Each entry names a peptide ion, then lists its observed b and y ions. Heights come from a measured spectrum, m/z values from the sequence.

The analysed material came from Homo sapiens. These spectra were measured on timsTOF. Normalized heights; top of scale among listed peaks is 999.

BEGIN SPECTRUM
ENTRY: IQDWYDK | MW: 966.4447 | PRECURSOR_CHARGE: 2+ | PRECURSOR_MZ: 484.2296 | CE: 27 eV
242.150 ... 4 b2
262.140 ... 76 y2
357.177 ... 192 b3
425.203 ... 166 y3
543.256 ... 14 b4
611.282 ... 359 y4
706.320 ... 31 b5
726.309 ... 999 y5
821.346 ... 22 b6
854.368 ... 712 y6
END SPECTRUM

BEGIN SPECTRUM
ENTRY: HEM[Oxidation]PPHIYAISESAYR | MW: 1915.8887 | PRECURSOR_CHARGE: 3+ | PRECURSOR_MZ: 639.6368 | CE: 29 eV
373.158 ... 649 b6²⁺
429.700 ... 999 b7²⁺
511.232 ... 714 b8²⁺
603.292 ... 585 b10²⁺
703.857 ... 806 y12²⁺
712.326 ... 392 y6
745.309 ... 235 b6
825.410 ... 371 y7
858.393 ... 214 b7
896.447 ... 500 y8
1059.510 ... 371 y9
1172.595 ... 364 y10
END SPECTRUM

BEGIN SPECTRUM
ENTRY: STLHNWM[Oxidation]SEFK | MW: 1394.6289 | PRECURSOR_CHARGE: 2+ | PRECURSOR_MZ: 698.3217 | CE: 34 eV
423.224 ... 964 y3
510.256 ... 999 y4
657.291 ... 987 y5
843.371 ... 928 y6
957.413 ... 752 y7
1094.472 ... 729 y8
1102.462 ... 811 b9
1207.556 ... 705 y9
1249.531 ... 552 b10
END SPECTRUM